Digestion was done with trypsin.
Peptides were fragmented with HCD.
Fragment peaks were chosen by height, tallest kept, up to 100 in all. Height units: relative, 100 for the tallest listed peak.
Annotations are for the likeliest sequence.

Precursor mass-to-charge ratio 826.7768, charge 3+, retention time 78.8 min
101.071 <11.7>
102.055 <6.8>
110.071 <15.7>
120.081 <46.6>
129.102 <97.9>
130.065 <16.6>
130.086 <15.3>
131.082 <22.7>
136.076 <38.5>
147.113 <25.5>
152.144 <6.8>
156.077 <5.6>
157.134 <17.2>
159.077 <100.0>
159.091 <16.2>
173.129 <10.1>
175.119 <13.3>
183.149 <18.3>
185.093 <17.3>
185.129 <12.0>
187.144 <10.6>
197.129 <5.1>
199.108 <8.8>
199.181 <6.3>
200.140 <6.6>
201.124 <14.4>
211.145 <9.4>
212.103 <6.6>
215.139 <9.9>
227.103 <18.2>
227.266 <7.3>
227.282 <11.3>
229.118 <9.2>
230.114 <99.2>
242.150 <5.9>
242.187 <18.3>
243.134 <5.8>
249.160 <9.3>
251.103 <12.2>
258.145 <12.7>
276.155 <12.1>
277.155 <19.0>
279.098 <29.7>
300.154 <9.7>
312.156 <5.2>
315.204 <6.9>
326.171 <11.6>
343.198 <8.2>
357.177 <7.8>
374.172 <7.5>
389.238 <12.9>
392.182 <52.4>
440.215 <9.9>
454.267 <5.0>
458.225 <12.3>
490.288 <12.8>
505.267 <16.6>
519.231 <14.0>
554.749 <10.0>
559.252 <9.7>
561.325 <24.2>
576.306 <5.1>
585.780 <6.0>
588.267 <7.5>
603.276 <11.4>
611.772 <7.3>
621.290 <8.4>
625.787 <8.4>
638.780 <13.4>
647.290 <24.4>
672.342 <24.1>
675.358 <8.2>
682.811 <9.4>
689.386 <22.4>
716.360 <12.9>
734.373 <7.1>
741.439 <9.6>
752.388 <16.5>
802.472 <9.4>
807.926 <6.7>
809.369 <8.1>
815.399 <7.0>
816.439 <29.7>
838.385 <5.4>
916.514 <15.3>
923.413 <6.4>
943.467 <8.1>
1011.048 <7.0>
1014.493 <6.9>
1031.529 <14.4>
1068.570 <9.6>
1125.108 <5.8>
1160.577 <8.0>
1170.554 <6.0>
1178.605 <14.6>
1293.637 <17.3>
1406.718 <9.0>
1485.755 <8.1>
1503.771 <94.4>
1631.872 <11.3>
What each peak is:
147.11,y1 +K
276.16,y2 +E
389.24,y3 +L
490.29,y4 +T
561.33,y5 +A
689.39,y6 +Q
802.47,y7 +L
916.51,y8 +N
1031.53,y9 +D
1178.61,y10 +F
1293.64,y11 +D
1406.72,y12 +L
1503.77,y13 +P
752.39,y13(2+)
1631.87,y14 +K
816.44,y14(2+)
1011.05,y17(2+) +YLI
1068.57,y18(2+) +D
1125.11,y19(2+) +L
159.08,b2 +TG
230.11,b3 +A
343.20,b4 +L
458.23,b5 +D
621.29,b6 +Y
734.37,b7 +L
129.10,y1-18
130.09,y1-17
258.15,y2-18
1485.76,y13-18
807.93,y14-17(2+)
212.10,b3-18
440.22,b5-18
603.28,b6-18
716.36,b7-18
131.08,a2
315.20,a4
157.13,int(AL-28)
183.15,int(PL-28)
185.13,int(AL)
187.14,int(TL-28)
197.13,int(TL-18)
201.12,int(LD-28)
211.15,int(PL)
215.14,int(TL)
229.12,int(LD)
242.15,int(LQ)
242.19,int(IK)
243.13,int(LE)
249.16,int(YL-28)
251.10,int(DY-28)
277.16,int(YL)
279.10,int(DY)
300.15,int(ALD)
326.17,int(PLD)
357.18,int(GALD)
392.18,int(LDY)
454.27,int(KPLD)
505.27,int(LDYL)
588.27,int(PLDFD)
101.07,immonium Q
102.06,immonium E
120.08,immonium F
136.08,immonium Y
Assignment: TGALDYLIKPLDFDNLQATLEK (0.99)
Modified residues: none
Elemental formula: C113H180N26O36
Precursor mass error: +1.3 ppm
Explained intensity: 76%
Bond coverage: 20 of 21
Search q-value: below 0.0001
Precursor neutral mass: 2477.309 Da